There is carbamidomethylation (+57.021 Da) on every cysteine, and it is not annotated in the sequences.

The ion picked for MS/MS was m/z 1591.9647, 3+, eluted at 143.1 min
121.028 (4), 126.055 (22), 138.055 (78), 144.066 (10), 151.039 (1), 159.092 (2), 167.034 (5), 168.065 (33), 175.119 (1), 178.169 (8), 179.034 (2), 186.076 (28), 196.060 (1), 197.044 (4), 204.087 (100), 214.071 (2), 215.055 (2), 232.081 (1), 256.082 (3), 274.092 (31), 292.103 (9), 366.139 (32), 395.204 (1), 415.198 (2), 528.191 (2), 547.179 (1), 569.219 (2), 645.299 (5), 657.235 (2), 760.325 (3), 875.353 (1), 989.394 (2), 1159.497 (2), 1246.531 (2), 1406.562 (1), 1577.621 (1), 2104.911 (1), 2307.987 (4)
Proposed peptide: LDWLGNCSGLNDDSYGYR, glycosylated (about 2669 Da of glycan, composition uncertain)
Estimated probability: 0.90
Ion assignments: oxonium HexNAc fragment (138.055), oxonium HexNAc fragment (144.066), imm(W) (159.092), oxonium HexNAc-2H2O (168.065), y1 (175.119), oxonium HexNAc-H2O (186.076), oxonium HexNAc (204.087), oxonium NeuAc-H2O (274.092), oxonium NeuAc (292.103), oxonium HexHexNAc (366.139), y3 (395.204), b3 (415.198), oxonium Hex2HexNAc (528.191), y5 (645.299), oxonium HexHexNAcNeuAc (657.235), y6 (760.325), y7 (875.353), y8 (989.394), y10 (1159.497), y11 (1246.531), y12 (1406.562), y14 (1577.621), Y0 (2104.911), Y1 (2307.987)

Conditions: Experimental condition: organism: Mus musculus; material: brain; treatment: untreated; extract: C18 desalting, MAX then HILIC glycopeptide enrichment. Cleaved with trypsin. The instrument was Orbitrap Fusion Lumos, and the fragmentation method was HCD.